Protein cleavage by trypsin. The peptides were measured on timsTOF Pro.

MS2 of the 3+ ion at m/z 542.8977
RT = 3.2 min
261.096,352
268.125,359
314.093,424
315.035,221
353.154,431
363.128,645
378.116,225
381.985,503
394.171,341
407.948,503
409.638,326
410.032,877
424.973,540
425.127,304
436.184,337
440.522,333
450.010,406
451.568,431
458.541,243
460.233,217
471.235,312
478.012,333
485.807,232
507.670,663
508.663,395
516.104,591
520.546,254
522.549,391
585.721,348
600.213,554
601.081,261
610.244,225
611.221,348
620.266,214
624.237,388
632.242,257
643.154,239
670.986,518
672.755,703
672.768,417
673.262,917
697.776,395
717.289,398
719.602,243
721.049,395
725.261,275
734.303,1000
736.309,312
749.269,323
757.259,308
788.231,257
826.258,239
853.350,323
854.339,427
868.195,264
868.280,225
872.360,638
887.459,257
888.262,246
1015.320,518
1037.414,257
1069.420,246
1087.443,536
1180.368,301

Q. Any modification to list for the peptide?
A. Yes, report carbamidomethylation on C5 and carbamidomethylation on C10.

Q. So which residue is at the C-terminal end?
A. Lysine, symbol K.

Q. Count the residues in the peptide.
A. A total of 14 residues.

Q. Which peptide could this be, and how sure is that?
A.
- GPKPC[+57.0215]TDHNC[+57.0215]EPSK (confidence 99%)

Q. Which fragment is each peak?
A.
ion	m/z
y7++	436.184
y4	460.233
y5	620.266
y10++	624.237
y11++	672.768
y6-NH3	717.289
y6	734.303
y7-H2O	853.350
y7-NH3	854.339
y9-H2O	1069.420
y9	1087.443

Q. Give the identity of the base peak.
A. For m/z 734.303, the assignment is y6: the last 6 residues (NCEPSK), charge 1+.

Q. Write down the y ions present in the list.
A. y4, y5, y6, y7, y9, y10 and y11.

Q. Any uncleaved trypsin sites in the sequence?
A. Count: 0.

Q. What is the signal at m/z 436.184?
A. The peak at m/z 436.184 comes from y7++, that is, the last 7 residues (HNCEPSK), charge 2+.